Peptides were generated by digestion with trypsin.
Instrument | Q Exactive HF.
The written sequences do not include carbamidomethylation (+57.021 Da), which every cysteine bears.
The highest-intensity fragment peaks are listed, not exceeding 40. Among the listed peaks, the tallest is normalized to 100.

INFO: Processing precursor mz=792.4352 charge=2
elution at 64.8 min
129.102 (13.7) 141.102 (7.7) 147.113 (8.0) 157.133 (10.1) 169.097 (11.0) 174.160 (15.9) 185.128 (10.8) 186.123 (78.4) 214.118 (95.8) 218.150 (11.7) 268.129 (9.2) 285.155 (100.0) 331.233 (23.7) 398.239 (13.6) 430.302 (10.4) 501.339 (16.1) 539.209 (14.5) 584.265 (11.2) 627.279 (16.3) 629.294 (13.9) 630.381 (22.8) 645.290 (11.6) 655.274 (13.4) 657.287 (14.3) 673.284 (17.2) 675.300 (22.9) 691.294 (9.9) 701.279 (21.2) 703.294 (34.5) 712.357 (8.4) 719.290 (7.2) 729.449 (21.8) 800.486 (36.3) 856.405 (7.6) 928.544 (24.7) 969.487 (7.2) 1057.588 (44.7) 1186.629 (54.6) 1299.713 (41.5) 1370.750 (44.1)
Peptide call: NVALEEQAVEAVLAK
Confidence: 0.99
Mods: none
Calculated monoisotopic mass: 1582.8566 Da
Share of listed intensity explained: 72%
Measured neutral mass: 1582.856 Da
Residues whose order the peaks leave open: N1-V2
Labelled peaks: 285.16 [b3]; 214.12 [b2]; 186.12 [a2]; 1186.63 [y11]; 1057.59 [y10]; 1370.75 [y13]; 1299.71 [y12]; 800.49 [y8]; 928.54 [y9]; 331.23 [y3]; 630.38 [y6]; 729.45 [y7]; 501.34 [y5]; 129.10 [y1-H2O]; 398.24 [b4]; 218.15 [y2]; 185.13 [int(AL)]; 430.30 [y4]; 157.13 [int(AL-CO)]; 268.13 [b3-NH3]; 147.11 [y1]